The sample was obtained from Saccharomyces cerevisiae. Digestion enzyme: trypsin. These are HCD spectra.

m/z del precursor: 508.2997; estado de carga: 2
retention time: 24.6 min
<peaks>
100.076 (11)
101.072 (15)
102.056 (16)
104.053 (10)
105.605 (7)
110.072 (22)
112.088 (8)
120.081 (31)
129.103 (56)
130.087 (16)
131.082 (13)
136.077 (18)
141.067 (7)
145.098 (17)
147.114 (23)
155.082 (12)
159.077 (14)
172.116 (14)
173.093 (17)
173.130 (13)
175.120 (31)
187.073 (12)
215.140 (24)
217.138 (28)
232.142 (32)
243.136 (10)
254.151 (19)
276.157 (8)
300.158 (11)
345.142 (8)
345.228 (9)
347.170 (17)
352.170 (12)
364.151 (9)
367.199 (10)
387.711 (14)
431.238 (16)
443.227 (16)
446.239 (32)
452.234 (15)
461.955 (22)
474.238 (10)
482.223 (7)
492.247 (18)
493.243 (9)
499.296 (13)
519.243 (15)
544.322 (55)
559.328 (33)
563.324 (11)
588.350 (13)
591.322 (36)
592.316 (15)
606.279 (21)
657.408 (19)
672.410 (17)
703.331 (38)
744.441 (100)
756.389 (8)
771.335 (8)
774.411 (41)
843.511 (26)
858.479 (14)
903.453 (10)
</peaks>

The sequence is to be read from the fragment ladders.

The precursor sits at m/z 508.2997 with charge 2+, so the neutral mass is 1014.585 Da.

y-ion ladder, read starting at the C-terminus, from H2O plus a proton (19.018):
y1 175.120: +156.102 = R
y3 431.238: +256.118 = possibly Q + Q
y4 544.322: +113.084 = L/I
y5 657.408: +113.086 = L/I
y6 744.441: +87.033 = S
y7 843.511: +99.070 = V
Subtracting the last y ion from MH+: 172.08 = a gap that could be A + T

So far the sequence reads [172.08]VSLL[256.118]R, with masses in place of the unread parts. Read L as L or I.

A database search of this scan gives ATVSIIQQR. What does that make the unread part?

- AT: calculated 172.085, observed 172.08
- QQ: calculated 256.117, observed 256.118
The whole peptide comes to 1014.582 Da, against 1014.585 measured.

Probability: 0.99
Peaks accounted for: y1 (175.120), y3 (431.238), y4 (544.322), y5 (657.408), y6 (744.441), y7 (843.511), b2 (173.093), b2-H2O (155.082), b3-H2O (254.151), a2 (145.098), p-H2O++ (499.296), imm(Q) (101.072), imm(R-NH3) (112.088)
Probably mixed in: KTFDVINPSNEEK (3+), giving y1 (147.114), y2 (276.157), b4 (492.247), y4 (519.243), b5 (591.322), y5 (606.279), y6 (703.331)